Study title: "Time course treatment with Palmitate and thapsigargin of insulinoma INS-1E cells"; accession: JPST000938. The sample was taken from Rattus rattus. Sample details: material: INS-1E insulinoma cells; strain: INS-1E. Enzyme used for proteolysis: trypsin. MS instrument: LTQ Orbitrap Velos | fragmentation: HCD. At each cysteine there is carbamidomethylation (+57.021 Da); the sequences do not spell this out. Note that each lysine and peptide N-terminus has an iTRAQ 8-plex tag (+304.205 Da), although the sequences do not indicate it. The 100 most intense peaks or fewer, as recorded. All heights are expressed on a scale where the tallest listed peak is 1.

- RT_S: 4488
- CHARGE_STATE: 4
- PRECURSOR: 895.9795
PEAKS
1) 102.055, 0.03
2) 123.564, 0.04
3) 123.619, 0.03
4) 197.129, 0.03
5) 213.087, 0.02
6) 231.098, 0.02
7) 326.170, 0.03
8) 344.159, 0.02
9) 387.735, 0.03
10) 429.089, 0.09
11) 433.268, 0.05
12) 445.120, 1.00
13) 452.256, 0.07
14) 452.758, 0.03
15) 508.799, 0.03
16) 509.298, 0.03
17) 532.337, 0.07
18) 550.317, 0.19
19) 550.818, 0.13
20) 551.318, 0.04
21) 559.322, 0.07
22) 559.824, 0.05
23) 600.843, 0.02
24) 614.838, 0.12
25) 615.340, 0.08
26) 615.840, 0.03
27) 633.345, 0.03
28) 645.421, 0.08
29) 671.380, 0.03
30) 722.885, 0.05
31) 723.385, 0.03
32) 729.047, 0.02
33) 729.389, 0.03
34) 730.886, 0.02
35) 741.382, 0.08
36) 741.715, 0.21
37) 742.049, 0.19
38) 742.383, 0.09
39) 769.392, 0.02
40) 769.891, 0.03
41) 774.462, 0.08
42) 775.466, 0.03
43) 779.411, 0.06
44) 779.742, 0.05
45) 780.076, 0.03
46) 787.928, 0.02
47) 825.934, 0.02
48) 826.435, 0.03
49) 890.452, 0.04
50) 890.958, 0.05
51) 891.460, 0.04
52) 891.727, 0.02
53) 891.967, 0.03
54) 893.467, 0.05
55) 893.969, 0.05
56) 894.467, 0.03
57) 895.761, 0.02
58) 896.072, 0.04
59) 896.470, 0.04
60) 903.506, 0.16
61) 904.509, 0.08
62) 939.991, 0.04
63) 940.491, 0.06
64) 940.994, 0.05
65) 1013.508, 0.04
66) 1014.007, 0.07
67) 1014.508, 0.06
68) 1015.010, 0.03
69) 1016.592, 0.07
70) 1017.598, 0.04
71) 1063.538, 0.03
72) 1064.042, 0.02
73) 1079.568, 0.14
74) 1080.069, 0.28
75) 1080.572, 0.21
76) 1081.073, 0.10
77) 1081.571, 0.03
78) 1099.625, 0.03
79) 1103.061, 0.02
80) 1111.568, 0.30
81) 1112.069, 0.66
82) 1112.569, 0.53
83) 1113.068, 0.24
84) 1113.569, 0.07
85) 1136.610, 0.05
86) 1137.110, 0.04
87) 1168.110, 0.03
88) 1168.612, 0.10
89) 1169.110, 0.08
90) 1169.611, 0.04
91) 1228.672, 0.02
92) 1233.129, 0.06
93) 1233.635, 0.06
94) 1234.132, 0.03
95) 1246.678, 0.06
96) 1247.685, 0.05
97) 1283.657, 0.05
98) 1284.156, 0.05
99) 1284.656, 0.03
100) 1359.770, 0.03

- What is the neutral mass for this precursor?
  Mass (neutral) 3579.889 Da, computed as (m/z − 1.00728) × 4.

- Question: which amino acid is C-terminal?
  It is arginine (R).

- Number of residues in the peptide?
  The peptide has 28 residues.

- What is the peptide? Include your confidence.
  QVLEELTELPVM(ox)VELASDFLDRNTPVFR
ID confidence: 99%
Not ruled out: none

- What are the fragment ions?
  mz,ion
1112.07,y19^2 13C
1112.57,y19^2 13C2
1111.57,y19^2
1080.07,y19-CH4SO^2 13C
1113.07,y19^2 13C3
741.72,y19^3 13C
1080.57,y19-CH4SO^2 13C2
742.05,y19^3 13C2
903.51,b5
1079.57,y19-CH4SO^2
1081.07,y19-CH4SO^2 13C3
742.38,y19^3 13C3
774.46,b4
741.38,y19^3
904.51,b5 13C
645.42,b3
532.34,b2
1016.59,b6
1014.01,y17^2 13C
1246.68,b8
1014.51,y17^2 13C2
940.49,y16^2 13C
890.96,y15^2 13C
1247.69,b8 13C
893.47,y23^3
433.27,b1
940.99,y16^2 13C2
890.45,y15^2
891.46,y15^2 13C2
939.99,y16^2
1017.60,b6 13C
1013.51,y17^2
775.47,b4 13C
1168.11,y20^2
826.44,y14^2 13C
1099.63,b7-H2O
1359.77,b9
1015.01,y17^2 13C3
102.06,Imm-E
891.97,p-NH3^4 13C
769.89,y13^2 13C
344.16,int PVM(ox)
825.93,y14^2
769.39,y13^2
1228.67,b8-H2O
1103.06,y19-NH3^2
891.73,p-NH3^4

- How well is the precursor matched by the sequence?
  A theoretical m/z of 895.9773 puts the error at +2.4 ppm.

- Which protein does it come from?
  Glutamine--fructose-6-phosphate aminotransferase [isomerizing] 1 (Gfpt1, P82808, Rattus norvegicus), residues 386 to 413; it is shared, with other genes numbering 1.

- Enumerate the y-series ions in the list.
  y13, y14, y15, y16, y17, y19, y20 and y23.